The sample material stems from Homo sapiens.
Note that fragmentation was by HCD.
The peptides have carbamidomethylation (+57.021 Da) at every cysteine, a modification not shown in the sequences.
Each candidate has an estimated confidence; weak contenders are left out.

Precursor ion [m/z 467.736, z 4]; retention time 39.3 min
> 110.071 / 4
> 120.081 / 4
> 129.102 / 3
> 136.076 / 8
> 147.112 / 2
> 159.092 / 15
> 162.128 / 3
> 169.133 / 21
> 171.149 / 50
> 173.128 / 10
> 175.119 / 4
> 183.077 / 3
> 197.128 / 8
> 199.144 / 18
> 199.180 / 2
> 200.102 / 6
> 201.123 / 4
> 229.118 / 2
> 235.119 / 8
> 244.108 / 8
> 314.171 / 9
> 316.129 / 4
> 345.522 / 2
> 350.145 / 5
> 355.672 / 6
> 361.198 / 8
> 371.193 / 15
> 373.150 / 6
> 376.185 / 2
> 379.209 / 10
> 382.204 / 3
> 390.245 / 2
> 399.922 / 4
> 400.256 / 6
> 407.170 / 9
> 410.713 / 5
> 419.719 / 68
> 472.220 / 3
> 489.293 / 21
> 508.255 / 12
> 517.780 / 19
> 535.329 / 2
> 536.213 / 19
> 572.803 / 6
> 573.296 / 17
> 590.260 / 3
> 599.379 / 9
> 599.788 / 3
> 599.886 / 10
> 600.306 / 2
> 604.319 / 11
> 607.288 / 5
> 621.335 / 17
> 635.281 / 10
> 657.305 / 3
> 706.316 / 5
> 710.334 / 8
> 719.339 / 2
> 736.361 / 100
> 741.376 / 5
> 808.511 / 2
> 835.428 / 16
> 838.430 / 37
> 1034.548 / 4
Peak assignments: 147.112: y1 | 489.293: y3 | 604.319: y4 | 741.376: y5 | 371.193: y5 2+ | 838.430: y6 | 419.719: y6 2+ | 1034.548: y8 | 517.780: y8 2+ | 345.522: y8 3+ | 407.170: b3 | 536.213: b4 | 635.281: b5 | 706.316: b6 | 129.102: y1-H2O | 410.713: y6-H2O 2+ | 572.803: y9-H2O 2+ | 573.296: y9-NH3 2+ | 607.288: a5 | 169.133: int. PV-CO | 197.128: int. PV | 200.102: int. AQ | 201.123: int. EV-CO | 229.118: int. EV | 235.119: int. PH | 244.108: int. GW | 316.129: int. WE | 350.145: int. PHD | 373.150: int. GWE | 472.220: int. GWEV | 110.071: Imm-H | 136.076: Imm-Y | 159.092: Imm-W
First choice: YGWEVAQPVPHDWRK
Confidence: very strong, 99%
Also possible: nothing close
Chemical formula: C88H122N24O22
Explained intensity: 52%
Bond coverage: 10 of 14
Protein's organism: Homo sapiens
Order not fixed by the main ion series: Y1-W3, P8-V9, W13-R14